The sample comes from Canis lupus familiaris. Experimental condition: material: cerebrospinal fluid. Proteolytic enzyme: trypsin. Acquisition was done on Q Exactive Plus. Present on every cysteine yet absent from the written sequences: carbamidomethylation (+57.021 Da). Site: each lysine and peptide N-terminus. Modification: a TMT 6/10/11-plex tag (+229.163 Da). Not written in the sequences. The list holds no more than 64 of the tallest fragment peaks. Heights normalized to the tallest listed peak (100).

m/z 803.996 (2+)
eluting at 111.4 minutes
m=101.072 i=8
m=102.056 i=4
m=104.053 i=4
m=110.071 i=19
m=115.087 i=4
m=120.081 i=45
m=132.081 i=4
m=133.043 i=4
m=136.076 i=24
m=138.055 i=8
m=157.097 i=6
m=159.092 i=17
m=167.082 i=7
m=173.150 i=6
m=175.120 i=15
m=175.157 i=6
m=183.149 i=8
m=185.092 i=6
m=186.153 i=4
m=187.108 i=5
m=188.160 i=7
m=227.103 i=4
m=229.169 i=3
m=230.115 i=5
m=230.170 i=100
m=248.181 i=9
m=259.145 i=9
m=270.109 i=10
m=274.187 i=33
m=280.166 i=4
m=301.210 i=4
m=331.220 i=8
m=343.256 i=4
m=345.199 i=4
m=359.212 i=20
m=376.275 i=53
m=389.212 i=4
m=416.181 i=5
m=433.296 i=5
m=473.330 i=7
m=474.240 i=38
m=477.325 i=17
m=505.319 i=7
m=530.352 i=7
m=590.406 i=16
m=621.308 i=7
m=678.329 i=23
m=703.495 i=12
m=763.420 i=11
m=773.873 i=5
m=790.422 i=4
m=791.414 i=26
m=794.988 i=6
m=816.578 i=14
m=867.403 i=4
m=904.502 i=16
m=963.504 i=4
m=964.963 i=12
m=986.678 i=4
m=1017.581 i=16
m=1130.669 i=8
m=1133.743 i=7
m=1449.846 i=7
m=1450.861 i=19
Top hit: EN(deam)FGILLLTK, 0.99
Calculated monoisotopic mass: 1605.9747 Da
Explained intensity: 57%
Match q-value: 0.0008
Identified fragments:
376.275  y1
477.325  y2
590.406  y3
703.495  y4
816.578  y5
986.678  y7
1133.743  y8
359.212  b1
474.240  b2
621.308  b3
678.329  b4
791.414  b5
904.502  b6
1017.581  b7
1130.669  b8
331.220  a1
763.420  a5
794.988  prec-H2O^2+
102.056  immonium E
120.081  immonium F
230.170  cleaved tag